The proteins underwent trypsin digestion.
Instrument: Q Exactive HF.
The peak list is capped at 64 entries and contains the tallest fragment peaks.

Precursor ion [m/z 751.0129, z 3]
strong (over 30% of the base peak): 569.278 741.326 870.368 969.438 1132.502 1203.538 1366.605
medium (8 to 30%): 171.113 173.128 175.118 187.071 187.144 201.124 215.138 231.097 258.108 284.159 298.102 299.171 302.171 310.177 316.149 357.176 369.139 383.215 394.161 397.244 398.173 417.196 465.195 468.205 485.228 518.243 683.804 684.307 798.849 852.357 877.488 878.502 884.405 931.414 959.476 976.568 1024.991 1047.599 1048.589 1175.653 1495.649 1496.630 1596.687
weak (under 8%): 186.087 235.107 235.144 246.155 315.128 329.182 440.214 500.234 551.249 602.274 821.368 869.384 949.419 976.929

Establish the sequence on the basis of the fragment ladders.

Precursor (3+) at m/z 751.0129: neutral mass 2250.017 Da.

From the C-terminus, the y series, with water plus one proton (19.018) as its origin:
y1 175.118: +156.100 = R
y2 246.155: +71.037 = A
y3 383.215: +137.060 = H
y? 569.278: +186.063 = a gap consistent with W, or A + D, or E + G
y? 684.307: +115.029 = D
y? 741.326: +57.019 = G
y? 870.368: +129.042 = E
y? 969.438: +99.070 = V
y? 1132.502: +163.064 = Y
y? 1203.538: +71.036 = A
y? 1366.605: +163.067 = Y
y? 1495.649: +129.044 = E
y? 1596.687: +101.038 = T
Beyond the last y ion, up to the whole peptide (MH+): 654.34 = unidentified residues

Result: [gap 654.34]TEYAYVEGD[gap 186.063]HAR, incomplete where a mass is shown.

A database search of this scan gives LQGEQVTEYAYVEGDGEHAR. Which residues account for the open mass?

Gap 654.34 -> LQGEQV (654.334)
Gap 186.063 -> GE (186.064)
Peptide mass: 2250.019 Da (calculated).

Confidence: 95%
Peaks accounted for: 870.368 y8, 741.326 y7, 969.438 y9, 1132.502 y10, 569.278 y5, 1203.538 y11, 1366.605 y12, 684.307 y6, 1596.687 y14, 258.108 internal EQ, 173.128 internal VT-CO, 394.161 internal TEY, 383.215 y3, 175.118 y1, 683.804 y12++, 798.849 y14++, 201.124 internal VT, 299.171 b3, 1495.649 y13, 187.071 internal GE, 465.195 internal TEYA, 852.357 y8-H2O, 231.097 internal TE, 357.176 internal EQV, 398.173 internal YAY, 976.929 y17++, 235.107 internal YA, 315.128 internal QGE, 246.155 y2, 329.182 internal QVT, 602.274 y11++, 186.087 internal QG